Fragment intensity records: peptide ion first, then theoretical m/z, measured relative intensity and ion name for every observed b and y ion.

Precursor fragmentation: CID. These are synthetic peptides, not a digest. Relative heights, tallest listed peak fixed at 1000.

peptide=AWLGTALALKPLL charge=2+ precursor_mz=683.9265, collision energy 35
1. Mz 245.186; int 20; ann y2
2. Mz 258.124; int 30; ann b2
3. Mz 342.239; int 110; ann y3
4. Mz 470.334; int 110; ann y4
5. Mz 555.368; int 20; ann y11++
6. Mz 561.837; int 50; ann b11++
7. Mz 583.418; int 270; ann y5
8. Mz 600.314; int 20; ann b6
9. Mz 618.379; int 1000; ann b12++
10. Mz 648.408; int 10; ann y12++
11. Mz 654.455; int 60; ann y6
12. Mz 713.398; int 20; ann b7
13. Mz 767.539; int 40; ann y7
14. Mz 784.435; int 50; ann b8
15. Mz 838.576; int 20; ann y8
16. Mz 897.519; int 150; ann b9
17. Mz 996.645; int 20; ann y10
18. Mz 1025.614; int 150; ann b10
19. Mz 1109.729; int 10; ann y11
20. Mz 1122.667; int 20; ann b11
21. Mz 1235.751; int 60; ann b12

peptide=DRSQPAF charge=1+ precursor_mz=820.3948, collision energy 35
1. Mz 237.123; int 10; ann y2
2. Mz 272.135; int 30; ann b2
3. Mz 334.176; int 130; ann y3
4. Mz 359.167; int 30; ann b3
5. Mz 487.226; int 100; ann b4
6. Mz 549.267; int 10; ann y5
7. Mz 655.316; int 150; ann b6
8. Mz 705.368; int 1000; ann y6

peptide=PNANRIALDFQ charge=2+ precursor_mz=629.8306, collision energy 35
1. Mz 212.103; int 70; ann b2
2. Mz 277.146; int 110; ann b5++
3. Mz 283.140; int 30; ann b3
4. Mz 294.145; int 660; ann y2
5. Mz 333.688; int 20; ann b6++
6. Mz 369.206; int 60; ann b7++
7. Mz 397.183; int 20; ann b4
8. Mz 409.172; int 190; ann y3
9. Mz 425.748; int 60; ann b8++
10. Mz 483.262; int 910; ann b9++
11. Mz 522.256; int 220; ann y4
12. Mz 553.284; int 200; ann b5
13. Mz 556.796; int 490; ann b10++
14. Mz 593.293; int 160; ann y5
15. Mz 666.368; int 370; ann b6
16. Mz 706.377; int 60; ann y6
17. Mz 737.405; int 590; ann b7
18. Mz 850.489; int 980; ann b8
19. Mz 862.478; int 50; ann y7
20. Mz 965.516; int 1000; ann b9
21. Mz 976.521; int 70; ann y8
22. Mz 1047.558; int 150; ann y9
23. Mz 1112.585; int 550; ann b10
24. Mz 1161.601; int 60; ann y10